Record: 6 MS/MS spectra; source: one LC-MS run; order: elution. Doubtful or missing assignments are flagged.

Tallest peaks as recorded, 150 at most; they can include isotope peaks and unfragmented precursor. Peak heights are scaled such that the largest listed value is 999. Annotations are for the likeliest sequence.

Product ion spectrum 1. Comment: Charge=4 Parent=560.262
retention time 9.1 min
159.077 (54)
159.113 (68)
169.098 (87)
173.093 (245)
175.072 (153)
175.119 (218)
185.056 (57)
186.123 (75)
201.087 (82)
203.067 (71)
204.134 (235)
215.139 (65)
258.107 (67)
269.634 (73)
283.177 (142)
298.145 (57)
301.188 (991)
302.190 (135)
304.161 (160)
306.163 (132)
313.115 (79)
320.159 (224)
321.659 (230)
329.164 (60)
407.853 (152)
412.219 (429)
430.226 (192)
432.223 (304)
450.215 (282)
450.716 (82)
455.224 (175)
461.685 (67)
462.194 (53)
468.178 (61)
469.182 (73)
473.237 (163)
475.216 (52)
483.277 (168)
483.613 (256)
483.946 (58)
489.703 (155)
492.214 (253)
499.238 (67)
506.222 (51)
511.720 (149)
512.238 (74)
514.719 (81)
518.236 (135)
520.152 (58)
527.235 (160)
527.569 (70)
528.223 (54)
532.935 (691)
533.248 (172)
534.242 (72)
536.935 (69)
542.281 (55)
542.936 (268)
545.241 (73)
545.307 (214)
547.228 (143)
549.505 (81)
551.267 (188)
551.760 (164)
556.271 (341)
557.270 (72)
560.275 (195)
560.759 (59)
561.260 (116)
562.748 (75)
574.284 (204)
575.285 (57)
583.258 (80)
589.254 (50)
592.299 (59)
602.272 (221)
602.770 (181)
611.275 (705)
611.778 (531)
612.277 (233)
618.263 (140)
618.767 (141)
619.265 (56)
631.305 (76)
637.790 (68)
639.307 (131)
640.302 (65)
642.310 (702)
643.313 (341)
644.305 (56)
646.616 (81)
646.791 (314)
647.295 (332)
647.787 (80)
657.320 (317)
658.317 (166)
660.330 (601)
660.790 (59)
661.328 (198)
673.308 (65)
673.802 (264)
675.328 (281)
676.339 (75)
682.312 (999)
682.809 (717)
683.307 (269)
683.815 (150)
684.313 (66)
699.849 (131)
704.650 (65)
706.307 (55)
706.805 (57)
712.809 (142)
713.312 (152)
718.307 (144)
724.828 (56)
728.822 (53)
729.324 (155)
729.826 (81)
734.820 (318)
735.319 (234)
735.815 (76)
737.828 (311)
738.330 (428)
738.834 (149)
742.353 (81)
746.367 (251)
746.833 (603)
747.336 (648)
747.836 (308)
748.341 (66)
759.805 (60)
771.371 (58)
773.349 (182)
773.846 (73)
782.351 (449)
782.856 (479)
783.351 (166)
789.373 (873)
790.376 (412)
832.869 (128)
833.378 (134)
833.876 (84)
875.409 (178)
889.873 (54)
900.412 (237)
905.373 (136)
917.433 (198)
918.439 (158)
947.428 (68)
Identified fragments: nothing assigned
First choice: no confident match

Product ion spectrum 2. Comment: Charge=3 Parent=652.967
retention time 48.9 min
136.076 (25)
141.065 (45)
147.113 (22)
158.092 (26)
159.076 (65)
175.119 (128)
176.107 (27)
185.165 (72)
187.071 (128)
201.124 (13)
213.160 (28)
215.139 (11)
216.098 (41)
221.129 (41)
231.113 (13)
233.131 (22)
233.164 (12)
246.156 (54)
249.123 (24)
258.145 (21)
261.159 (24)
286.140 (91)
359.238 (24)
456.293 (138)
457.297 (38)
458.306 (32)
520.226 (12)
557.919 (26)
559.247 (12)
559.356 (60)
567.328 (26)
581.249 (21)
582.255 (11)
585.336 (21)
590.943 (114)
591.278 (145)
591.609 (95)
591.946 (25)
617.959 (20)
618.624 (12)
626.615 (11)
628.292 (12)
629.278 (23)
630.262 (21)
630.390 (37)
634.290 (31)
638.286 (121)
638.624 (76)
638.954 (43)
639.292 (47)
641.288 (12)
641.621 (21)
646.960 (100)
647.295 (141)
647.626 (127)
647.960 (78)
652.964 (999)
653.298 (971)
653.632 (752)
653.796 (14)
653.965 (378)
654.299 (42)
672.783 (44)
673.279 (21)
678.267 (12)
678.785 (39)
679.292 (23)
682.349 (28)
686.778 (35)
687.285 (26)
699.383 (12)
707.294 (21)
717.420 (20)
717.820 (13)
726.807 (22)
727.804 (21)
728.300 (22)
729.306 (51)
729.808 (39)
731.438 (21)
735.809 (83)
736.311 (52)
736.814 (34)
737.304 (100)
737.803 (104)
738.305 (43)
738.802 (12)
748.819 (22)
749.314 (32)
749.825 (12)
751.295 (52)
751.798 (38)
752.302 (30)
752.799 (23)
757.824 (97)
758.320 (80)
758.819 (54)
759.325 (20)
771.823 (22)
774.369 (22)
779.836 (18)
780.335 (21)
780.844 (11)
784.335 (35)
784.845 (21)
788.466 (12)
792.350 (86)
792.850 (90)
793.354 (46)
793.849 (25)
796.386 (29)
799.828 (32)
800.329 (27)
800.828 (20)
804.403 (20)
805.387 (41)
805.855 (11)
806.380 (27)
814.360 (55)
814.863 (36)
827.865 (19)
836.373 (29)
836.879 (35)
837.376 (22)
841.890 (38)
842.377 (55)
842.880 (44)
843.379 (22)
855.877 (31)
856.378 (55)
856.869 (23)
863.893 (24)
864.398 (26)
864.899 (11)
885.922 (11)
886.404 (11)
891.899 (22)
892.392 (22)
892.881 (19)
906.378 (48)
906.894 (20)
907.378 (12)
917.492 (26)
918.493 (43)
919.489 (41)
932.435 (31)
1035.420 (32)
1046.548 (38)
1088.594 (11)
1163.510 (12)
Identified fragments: nothing assigned
First choice: not identified

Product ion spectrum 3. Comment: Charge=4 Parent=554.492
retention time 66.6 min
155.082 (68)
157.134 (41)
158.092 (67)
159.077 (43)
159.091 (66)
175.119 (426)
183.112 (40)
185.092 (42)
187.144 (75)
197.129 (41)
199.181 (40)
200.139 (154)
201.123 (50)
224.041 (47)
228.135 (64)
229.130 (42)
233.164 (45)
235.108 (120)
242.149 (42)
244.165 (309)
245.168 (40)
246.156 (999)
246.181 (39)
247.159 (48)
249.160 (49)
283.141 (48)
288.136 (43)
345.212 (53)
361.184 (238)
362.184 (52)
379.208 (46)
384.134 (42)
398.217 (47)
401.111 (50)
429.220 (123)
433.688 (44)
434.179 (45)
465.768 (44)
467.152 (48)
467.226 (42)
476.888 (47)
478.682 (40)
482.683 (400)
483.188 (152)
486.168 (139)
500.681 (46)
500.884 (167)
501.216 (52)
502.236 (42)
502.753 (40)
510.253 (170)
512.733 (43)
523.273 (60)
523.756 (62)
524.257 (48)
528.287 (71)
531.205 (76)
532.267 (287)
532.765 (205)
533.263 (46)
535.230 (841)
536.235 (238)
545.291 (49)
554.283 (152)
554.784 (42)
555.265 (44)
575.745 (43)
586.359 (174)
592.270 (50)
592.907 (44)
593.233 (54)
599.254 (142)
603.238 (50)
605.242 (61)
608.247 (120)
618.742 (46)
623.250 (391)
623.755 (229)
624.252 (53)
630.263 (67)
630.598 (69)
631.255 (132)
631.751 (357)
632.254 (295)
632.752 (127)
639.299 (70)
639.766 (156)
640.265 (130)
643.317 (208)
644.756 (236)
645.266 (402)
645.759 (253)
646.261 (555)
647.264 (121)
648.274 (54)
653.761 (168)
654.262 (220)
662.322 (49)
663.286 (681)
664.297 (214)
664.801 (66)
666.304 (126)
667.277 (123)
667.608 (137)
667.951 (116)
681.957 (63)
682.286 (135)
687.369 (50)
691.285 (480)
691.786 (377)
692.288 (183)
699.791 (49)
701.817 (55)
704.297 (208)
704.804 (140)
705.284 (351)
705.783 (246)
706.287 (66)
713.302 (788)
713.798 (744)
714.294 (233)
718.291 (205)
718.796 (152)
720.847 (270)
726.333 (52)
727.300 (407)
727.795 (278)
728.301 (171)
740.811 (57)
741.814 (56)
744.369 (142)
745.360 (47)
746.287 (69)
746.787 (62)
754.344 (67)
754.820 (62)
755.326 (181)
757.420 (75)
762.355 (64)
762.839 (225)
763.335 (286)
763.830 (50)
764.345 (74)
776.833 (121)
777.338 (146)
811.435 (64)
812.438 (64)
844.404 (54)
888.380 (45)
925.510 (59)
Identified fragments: y1 +R 175.119 | y2 +A 246.156 | y3 +D 361.184 | y4 +C[Propionamide] 535.230 | y5 +Q 663.286 | y6 +V 762.355 | b2 +GP 155.082 | b3 +Q 283.141 | b8++ 482.683 | b11++ +PSG 603.238 | b12++ +T 653.761 | b13++ +F 727.300 | b14++ +V 776.833 | y1-NH3 158.092 | y2-NH3 229.130 | y5-H2O 645.266 | y5-NH3 646.261 | b12-H2O++ 644.756 | b13-H2O++ 718.291 | internal LFH 398.217 | y2 13C 247.159 | y3 13C 362.184 | b8++ 13C 483.188 | y4 13C 536.235 | y5-NH3 13C 647.264 | b12++ 13C 654.262 | b13-H2O++ 13C 718.796 | b13++ 13C 727.795 | b13++ 13C2 728.301 | b14++ 13C 777.338
First choice: GPQLFHMDPSGTFVQC[Propionamide]DAR plus a potassium ion in place of a proton (+37.956 Da), site not determined
Confidence in the match: 90%
Organism: Homo sapiens

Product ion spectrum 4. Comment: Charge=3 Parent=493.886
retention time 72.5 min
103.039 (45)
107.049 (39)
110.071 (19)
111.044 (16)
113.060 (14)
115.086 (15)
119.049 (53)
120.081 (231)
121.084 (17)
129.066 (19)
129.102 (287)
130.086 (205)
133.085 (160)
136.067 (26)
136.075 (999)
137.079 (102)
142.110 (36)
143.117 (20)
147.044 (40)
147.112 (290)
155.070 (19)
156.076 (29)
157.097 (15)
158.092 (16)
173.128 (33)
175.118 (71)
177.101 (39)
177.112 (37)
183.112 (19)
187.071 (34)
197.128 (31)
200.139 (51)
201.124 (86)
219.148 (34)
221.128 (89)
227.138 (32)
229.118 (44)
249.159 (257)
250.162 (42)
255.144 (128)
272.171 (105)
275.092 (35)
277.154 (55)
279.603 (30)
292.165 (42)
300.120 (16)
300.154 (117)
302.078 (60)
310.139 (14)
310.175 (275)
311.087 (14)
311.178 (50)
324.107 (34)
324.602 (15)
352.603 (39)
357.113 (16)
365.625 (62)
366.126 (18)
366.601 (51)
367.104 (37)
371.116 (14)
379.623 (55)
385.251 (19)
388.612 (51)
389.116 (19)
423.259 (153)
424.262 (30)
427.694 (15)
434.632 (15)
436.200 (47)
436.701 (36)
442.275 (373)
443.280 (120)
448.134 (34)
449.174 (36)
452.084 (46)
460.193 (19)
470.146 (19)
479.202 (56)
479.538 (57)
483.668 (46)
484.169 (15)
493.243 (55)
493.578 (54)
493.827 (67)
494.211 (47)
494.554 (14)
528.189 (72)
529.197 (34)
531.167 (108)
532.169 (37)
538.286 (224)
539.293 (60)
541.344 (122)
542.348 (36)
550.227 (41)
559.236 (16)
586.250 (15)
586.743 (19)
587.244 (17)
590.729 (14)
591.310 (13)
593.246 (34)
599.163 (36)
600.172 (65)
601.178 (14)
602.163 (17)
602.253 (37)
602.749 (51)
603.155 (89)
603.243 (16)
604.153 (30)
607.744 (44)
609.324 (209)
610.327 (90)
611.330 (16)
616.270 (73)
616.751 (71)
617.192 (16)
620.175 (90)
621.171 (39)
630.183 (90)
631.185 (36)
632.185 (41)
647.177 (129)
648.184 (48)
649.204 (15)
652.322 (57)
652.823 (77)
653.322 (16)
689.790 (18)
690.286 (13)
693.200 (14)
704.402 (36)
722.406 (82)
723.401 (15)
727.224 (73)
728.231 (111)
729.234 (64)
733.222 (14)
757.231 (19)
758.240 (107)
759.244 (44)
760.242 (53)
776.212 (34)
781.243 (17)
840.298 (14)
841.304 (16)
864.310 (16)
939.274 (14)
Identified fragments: y1 +R 175.118 | y2 +P 272.171 | y3 +L 385.251 | y4 +G 442.275 | y5 +V 541.344 | y6 +Y 704.402 | y9++ +MD[Cation:K]E 559.236 | y10++ +N 616.270 | y11++ +F 689.790 | b5 647.177 | b6 +E 776.212 | b7 +Y 939.274 | y1-NH3 158.092 | y2-NH3 255.144 | y4-H2O 424.262 | y9-H2O++ 550.227 | y10-NH3++ 607.744 | a2 221.128 | immonium F 120.081 | immonium Y 136.075 | immonium F 13C 121.084 | immonium Y 13C 137.079 | y4 13C 443.280 | y5 13C 542.348 | b5 13C 648.184 | y11++ 13C 690.286
First choice: TFNMDEYVGLPR and a potassium ion in place of a proton (+37.956 Da), position not fixed by the fragments
Confidence in the match: 90%

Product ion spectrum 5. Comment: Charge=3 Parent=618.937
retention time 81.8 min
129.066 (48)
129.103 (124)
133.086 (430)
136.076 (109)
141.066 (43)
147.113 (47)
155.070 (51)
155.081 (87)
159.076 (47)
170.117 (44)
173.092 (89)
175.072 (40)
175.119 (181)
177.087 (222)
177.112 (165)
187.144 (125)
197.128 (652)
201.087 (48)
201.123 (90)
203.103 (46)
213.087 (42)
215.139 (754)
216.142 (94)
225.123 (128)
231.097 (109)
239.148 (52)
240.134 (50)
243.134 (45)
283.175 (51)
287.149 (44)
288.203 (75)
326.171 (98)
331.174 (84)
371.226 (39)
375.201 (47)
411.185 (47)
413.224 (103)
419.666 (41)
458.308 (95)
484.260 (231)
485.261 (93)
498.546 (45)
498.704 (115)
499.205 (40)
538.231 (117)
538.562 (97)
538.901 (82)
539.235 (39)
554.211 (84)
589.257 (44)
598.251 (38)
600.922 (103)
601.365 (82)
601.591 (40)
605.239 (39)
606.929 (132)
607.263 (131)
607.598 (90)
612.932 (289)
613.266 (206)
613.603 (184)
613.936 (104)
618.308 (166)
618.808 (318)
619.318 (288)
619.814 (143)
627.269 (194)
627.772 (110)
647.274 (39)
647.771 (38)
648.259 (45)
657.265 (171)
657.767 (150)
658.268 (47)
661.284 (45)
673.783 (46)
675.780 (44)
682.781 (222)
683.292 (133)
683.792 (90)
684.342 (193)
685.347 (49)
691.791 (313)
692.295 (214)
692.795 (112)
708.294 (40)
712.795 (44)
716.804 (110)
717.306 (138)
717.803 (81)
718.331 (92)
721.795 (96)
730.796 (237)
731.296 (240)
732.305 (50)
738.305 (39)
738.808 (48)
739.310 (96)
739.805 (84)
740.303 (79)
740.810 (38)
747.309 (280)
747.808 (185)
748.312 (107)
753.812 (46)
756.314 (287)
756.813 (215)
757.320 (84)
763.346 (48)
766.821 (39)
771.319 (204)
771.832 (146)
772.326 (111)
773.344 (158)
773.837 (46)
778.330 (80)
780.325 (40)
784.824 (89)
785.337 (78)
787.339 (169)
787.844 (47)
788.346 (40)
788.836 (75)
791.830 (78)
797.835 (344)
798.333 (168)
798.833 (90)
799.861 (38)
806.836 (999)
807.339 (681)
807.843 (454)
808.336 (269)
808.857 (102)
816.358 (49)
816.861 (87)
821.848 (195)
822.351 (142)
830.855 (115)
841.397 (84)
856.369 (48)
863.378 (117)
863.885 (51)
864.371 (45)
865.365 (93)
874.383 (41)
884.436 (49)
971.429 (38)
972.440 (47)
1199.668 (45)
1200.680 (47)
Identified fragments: y2 +SA 177.087 | y11++ 627.269 | y12++ +E 691.791 | y13++ +E 756.314 | y14++ +T 806.836 | y15++ +L 863.378 | b2 +EL 243.134 | y2-H2O 159.076 | y12-H2O++ 682.781 | y13-H2O++ 747.309 | y14-H2O++ 797.835 | b2-H2O 225.123 | b3-H2O 326.171 | b7-H2O 841.397 | b11-H2O++ 657.265 | b12-H2O++ 730.796 | b12-NH3++ 731.296 | b13-H2O++ 787.339 | b14-H2O++ 830.855 | a2 215.139 | precursor-H2O+++ 612.932 | internal SS 175.072 | internal LS 201.123 | internal TE-CO 203.103 | internal TE-H2O 213.087 | internal TE 231.097 | a2 13C 216.142 | precursor-H2O+++ 13C 613.266 | precursor-H2O+++ 13C2 613.603 | precursor-H2O+++ 13C3 613.936 | y11++ 13C 627.772 | b11-H2O++ 13C 657.767 | b11-H2O++ 13C2 658.268 | y12++ 13C 692.295 | y12++ 13C2 692.795 | y13-H2O++ 13C 747.808 | y13-H2O++ 13C2 748.312 | y13++ 13C 756.813 | y13++ 13C2 757.320 | b13-H2O++ 13C 787.844 | b13-H2O++ 13C2 788.346 | y14-H2O++ 13C 798.333 | y14-H2O++ 13C2 798.833 | y14++ 13C 807.339 | y14++ 13C2 807.843 | y15++ 13C 863.885
First choice: ELTEEKESAFEFLSSA and a calcium ion in place of two protons (+37.947 Da), position not fixed by the fragments
Confidence in the match: 40%

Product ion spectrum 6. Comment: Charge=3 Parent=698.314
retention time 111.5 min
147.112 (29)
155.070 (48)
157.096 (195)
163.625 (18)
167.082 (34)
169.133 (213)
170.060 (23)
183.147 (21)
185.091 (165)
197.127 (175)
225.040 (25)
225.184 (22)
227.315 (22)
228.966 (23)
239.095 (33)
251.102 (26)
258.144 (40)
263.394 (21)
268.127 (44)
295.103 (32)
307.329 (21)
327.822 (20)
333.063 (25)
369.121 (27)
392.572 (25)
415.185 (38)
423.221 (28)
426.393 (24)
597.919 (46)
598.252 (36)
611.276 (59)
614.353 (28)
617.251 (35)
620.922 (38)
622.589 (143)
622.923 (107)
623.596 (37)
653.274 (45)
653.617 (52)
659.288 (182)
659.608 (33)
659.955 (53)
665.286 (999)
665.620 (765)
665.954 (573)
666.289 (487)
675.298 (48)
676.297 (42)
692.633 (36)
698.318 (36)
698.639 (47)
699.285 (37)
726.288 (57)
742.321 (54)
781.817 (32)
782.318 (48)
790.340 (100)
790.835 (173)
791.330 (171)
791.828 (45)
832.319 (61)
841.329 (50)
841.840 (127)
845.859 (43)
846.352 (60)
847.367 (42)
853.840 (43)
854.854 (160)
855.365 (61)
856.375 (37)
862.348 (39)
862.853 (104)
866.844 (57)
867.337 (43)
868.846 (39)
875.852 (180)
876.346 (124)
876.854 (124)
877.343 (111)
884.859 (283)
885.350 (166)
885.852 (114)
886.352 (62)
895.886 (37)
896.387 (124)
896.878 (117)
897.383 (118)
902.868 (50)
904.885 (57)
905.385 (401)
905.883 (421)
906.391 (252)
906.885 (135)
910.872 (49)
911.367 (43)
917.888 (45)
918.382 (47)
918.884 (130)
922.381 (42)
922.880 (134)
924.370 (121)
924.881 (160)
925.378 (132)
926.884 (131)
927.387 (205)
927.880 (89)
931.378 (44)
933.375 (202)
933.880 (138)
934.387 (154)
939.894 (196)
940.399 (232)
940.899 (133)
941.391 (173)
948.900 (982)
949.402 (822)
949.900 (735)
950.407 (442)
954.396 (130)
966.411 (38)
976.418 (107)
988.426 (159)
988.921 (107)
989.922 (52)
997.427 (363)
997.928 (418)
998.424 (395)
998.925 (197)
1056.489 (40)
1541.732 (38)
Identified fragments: y1 +K 147.112 | y3 +FE 423.221 | y6 +MGM 742.321 | y9 +SNL 1056.489 | y14++ 790.340 | y15++ +E 854.854 | y16++ +T 905.385 | y17++ +S 948.900 | y18++ +P 997.427 | y18+++ 665.286 | b2 +VP 197.127 | b9 966.411 | y2-H2O 258.144 | y15-H2O++ 845.859 | y15-NH3++ 846.352 | y16-H2O++ 896.387 | y16-NH3++ 896.878 | y17-H2O++ 939.894 | y18-H2O++ 988.426 | a2 169.133 | precursor-NH3+++ 692.633 | y18+++ 13C 665.620 | y18+++ 13C2 665.954 | y18+++ 13C3 666.289 | y14++ 13C 790.835 | y14++ 13C2 791.330 | y14++ 13C3 791.828 | y16-NH3++ 13C 897.383 | y16++ 13C 905.883 | y16++ 13C2 906.391 | y16++ 13C3 906.885 | y17-H2O++ 13C 940.399 | y17-H2O++ 13C2 940.899 | y17++ 13C 949.402 | y17++ 13C2 949.900 | y17++ 13C3 950.407 | y18-H2O++ 13C 988.921 | y18++ 13C 997.928 | y18++ 13C2 998.424 | y18++ 13C3 998.925
First choice: VPSTETEALASNLMGMFEK with a calcium ion in place of two protons (+37.947 Da) (unlocalised)
Confidence in the match: 90%
Organism: Homo sapiens

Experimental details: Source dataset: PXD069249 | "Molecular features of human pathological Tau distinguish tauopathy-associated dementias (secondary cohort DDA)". In terms of species, the sample is from Homo sapiens. Sample details: material: brain tissue, Brodmann area 39; extract: sarkosyl-insoluble fraction; clinical group: Pick's disease. Protease used: trypsin. Acquisition details: instrument Q Exactive HF, fragmentation HCD.